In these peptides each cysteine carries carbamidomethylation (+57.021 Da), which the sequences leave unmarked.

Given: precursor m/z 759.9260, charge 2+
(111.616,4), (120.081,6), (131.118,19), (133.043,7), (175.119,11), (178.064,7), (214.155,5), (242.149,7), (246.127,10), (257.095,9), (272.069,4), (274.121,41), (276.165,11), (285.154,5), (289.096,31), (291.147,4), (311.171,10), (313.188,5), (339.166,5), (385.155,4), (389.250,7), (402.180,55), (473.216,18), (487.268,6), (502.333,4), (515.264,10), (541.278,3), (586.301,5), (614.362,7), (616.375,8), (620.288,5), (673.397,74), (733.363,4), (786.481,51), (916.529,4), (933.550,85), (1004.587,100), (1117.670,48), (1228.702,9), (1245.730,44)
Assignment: ICQLAFLGQIVTR
Confidence: 0.98
PTMs: only the fixed ones; Calculated mass: 1517.8388 Da; Explained intensity: 89%; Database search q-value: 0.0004
Ions assigned: 1004.587 y9; 933.550 y8; 673.397 y6; 402.180 b3; 786.481 y7; 1117.670 y10; 1245.730 y11; 274.121 b2; 289.096 internal CQ; 473.216 internal CQLA; 175.119 y1; 276.165 y2; 246.127 a2; 515.264 b4; 1228.702 y11-NH3; 616.375 y5; 133.043 immonium C(cam); 614.362 y11-H2O^2; 242.149 internal QL; 487.268 a4; 120.081 immonium F; 313.188 internal QLA; 586.301 b5; 214.155 internal QL-CO; 733.363 b6; 916.529 y8-NH3; 385.155 b3-NH3

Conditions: Sample details: organism: bacterioplankton community (unclassified bacteria); material: seawater, 0.2-3 µm filter fraction (free-living bacteria); setting: coastal North Sea, 1 m depth, spring phytoplankton bloom; time: sampling day 7; time of day: 9 pm (late); fraction: gel slice 19. The sample was digested using trypsin. Peptides were fragmented with HCD and the spectra were recorded on Q Exactive.